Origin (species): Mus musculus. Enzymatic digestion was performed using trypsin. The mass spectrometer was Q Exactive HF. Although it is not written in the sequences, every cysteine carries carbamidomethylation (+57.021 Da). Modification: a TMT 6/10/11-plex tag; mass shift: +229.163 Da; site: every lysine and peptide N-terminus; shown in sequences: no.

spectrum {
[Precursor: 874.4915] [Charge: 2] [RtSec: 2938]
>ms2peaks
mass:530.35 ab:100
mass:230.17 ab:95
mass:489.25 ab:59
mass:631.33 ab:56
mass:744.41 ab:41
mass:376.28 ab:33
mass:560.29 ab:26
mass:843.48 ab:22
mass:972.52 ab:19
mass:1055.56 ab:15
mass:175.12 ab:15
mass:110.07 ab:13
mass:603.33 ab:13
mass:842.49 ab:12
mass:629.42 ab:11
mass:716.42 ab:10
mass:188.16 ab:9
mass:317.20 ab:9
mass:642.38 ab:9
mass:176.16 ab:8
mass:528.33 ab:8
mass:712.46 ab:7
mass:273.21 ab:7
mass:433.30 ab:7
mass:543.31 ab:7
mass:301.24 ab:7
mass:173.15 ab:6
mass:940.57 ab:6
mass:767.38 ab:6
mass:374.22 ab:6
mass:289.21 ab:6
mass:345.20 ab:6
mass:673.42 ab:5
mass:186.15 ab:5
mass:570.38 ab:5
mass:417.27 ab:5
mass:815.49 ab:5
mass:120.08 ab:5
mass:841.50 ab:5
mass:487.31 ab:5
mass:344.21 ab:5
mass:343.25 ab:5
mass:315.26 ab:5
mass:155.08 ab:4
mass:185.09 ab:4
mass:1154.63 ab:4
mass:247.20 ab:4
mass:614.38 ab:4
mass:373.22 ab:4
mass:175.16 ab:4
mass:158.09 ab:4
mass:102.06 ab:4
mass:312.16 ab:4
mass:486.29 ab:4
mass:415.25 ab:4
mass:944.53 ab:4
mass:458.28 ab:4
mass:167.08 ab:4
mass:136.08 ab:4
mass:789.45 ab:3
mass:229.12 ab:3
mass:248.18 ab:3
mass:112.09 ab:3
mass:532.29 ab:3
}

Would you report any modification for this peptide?
Yes (oxidation on M9).

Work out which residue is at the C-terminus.
That is lysine (K).

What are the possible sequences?
1. SGDAAIVEM[Oxidation]VPGK, confident

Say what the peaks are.
102.06 imm. E, 155.08 internal-PG, 229.12 internal-VE, 230.17 tag ion, 289.21 a(1), 317.20 b(1), 374.22 b(2), 376.28 y(1), 433.30 y(2), 489.25 b(3), 530.35 y(3), 532.29 a(4), 560.29 b(4), 603.33 a(5), 629.42 y(4), 631.33 b(5), 712.46 y(5)-CH4SO, 716.42 a(6), 744.41 b(6), 815.49 a(7), 841.50 y(6)-CH4SO, 842.49 parent-CH4SO++, 843.48 b(7), 940.57 y(7)-CH4SO, 944.53 a(8), 972.52 b(8), 1055.56 b(9)-CH4SO, 1154.63 b(10)-CH4SO

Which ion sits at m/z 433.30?
That peak, m/z 433.30, is y(2): the last 2 residues (GK), charge 1+.